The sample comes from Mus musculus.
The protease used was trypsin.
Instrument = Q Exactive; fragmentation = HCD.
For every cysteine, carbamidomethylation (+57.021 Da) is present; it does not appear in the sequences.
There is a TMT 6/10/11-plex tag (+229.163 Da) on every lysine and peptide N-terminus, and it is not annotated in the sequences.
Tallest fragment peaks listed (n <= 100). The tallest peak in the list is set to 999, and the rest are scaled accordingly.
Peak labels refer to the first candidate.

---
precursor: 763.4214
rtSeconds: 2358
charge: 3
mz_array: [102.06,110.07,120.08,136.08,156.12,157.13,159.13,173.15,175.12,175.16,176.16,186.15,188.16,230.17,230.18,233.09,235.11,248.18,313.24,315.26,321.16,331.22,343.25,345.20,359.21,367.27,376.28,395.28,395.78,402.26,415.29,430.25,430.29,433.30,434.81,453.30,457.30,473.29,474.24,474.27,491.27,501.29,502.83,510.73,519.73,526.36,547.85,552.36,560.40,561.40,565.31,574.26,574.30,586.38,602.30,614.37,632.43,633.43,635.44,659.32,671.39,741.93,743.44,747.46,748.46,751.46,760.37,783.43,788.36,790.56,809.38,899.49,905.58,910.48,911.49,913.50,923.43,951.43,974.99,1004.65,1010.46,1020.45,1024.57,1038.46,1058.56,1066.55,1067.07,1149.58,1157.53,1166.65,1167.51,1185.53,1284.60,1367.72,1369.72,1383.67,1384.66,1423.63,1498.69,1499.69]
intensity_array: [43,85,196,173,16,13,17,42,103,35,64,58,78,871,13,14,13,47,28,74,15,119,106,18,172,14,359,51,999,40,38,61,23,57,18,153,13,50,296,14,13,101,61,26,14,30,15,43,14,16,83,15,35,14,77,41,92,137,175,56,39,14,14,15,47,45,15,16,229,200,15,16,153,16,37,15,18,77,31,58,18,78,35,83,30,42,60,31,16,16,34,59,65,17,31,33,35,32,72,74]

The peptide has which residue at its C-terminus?
K = lysine.

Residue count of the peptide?
14 residues long.

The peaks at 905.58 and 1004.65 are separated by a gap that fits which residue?
Gap: 99.07 | Match: valine (V) | Residue mass: 99.07

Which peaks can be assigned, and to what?
| m/z | ion |
|---|---|
| 376.28 | y1 +K |
| 367.27 | y2^2 +K |
| 790.56 | y3 +G |
| 395.78 | y3^2 |
| 905.58 | y4 +D |
| 453.30 | y4^2 |
| 1004.65 | y5 +V |
| 502.83 | y5^2 |
| 552.36 | y6^2 +V |
| 359.21 | b1 +E |
| 474.24 | b2 +D |
| 602.30 | b3 +Q |
| 659.32 | b4 +G |
| 788.36 | b5 +E |
| 951.43 | b6 +Y |
| 1038.46 | b7 +S |
| 1185.53 | b8 +F |
| 1284.60 | b9 +V |
| 1383.67 | b10 +V |
| 1498.69 | b11 +D |
| 899.49 | y12-NH3^2 |
| 1020.45 | b7-H2O |
| 1167.51 | b8-H2O |
| 331.22 | a1 |
| 574.30 | a3 |
| 760.37 | a5 |
| 923.43 | a6 |
| 1010.46 | a7 |
| 1157.53 | a8 |
| 235.11 | int. SF |
| 415.29 | int. GK |
| 102.06 | immonium E |
| 120.08 | immonium F |
| 136.08 | immonium Y |
| 230.17 | tag ion |
| 1384.66 | b10+i |
| 1499.69 | b11+i |

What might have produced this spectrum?
EDQGEYSFVVDGKK
Chance of being right: 0.99
Likely co-fragmented peptide: EAALGAGFSDK, 2+, precursor 762.43. Ions: b2 430.25, b3 501.29, b4 614.37, b5 671.39, y7 910.48